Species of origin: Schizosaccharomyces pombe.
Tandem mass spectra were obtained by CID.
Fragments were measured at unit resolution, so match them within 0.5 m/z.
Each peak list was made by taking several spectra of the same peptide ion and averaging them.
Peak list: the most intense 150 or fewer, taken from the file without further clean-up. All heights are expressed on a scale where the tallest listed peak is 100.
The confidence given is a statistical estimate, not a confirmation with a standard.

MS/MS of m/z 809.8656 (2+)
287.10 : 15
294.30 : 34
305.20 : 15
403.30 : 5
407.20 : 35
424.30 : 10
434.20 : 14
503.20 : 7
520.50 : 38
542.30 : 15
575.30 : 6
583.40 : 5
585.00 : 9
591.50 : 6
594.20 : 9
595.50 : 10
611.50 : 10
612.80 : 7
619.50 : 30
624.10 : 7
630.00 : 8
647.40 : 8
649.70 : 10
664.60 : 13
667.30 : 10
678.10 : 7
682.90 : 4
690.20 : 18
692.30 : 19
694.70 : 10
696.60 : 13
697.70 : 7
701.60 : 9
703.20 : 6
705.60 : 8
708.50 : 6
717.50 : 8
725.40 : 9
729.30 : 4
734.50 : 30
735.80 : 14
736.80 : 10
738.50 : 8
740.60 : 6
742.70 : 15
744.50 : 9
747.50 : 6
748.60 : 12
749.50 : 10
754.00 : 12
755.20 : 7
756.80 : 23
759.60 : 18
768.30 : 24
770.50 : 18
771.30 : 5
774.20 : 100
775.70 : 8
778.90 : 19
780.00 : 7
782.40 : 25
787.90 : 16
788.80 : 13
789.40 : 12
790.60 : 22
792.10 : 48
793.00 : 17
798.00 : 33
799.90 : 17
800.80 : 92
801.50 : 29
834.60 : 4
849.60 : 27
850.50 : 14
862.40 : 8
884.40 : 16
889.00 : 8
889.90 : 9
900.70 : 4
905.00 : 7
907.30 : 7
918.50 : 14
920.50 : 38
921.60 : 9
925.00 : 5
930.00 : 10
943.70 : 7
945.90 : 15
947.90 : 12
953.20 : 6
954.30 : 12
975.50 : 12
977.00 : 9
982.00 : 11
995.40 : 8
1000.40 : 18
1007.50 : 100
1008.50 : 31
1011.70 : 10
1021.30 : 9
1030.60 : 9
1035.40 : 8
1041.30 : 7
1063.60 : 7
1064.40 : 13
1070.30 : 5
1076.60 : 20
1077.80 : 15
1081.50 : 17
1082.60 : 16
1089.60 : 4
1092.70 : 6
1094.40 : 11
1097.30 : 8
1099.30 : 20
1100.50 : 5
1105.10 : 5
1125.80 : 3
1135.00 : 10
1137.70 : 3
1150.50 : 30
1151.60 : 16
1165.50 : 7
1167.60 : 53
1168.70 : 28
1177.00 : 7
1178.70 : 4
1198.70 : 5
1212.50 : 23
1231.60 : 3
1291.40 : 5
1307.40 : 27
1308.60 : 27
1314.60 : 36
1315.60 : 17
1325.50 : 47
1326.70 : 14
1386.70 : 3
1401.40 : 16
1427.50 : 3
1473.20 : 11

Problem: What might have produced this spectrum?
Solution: C(cam)GSFC(cam)SADDVLIFK
Probability: 0.99
Close rivals: none in contention

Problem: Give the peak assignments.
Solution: 287.10 (b3-H2O), 294.30 (y2), 305.20 (b3), 407.20 (y3), 434.20 (b4-H2O), 520.50 (y4), 594.20 (b5-H2O), 619.50 (y5), 701.60 (y12 2+), 734.50 (y6), 800.80 (precursor-H2O 2+), 849.60 (y7), 850.50 (y7 isotope), 920.50 (y8), 921.60 (y8 isotope), 1000.40 (b9), 1007.50 (y9), 1008.50 (y9 isotope), 1081.50 (b10-H2O), 1099.30 (b10), 1100.50 (b10 isotope), 1167.60 (y10), 1168.70 (y10 isotope), 1212.50 (b11), 1314.60 (y11), 1315.60 (y11 isotope), 1325.50 (b12), 1326.70 (b12 isotope)

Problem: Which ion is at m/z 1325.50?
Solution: It is b12 at m/z 1325.50: the first 12 residues (CGSFCSADDVLI), charge 1+.

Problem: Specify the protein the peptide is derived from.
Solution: Probable nucleoporin C890.06 (SPAC890.06, Q9URX8), residues 809 to 822.

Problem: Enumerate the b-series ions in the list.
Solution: b3, b9, b10, b11 and b12.

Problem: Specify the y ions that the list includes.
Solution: y2, y3, y4, y5, y6, y7, y8, y9, y10, y11 and y12.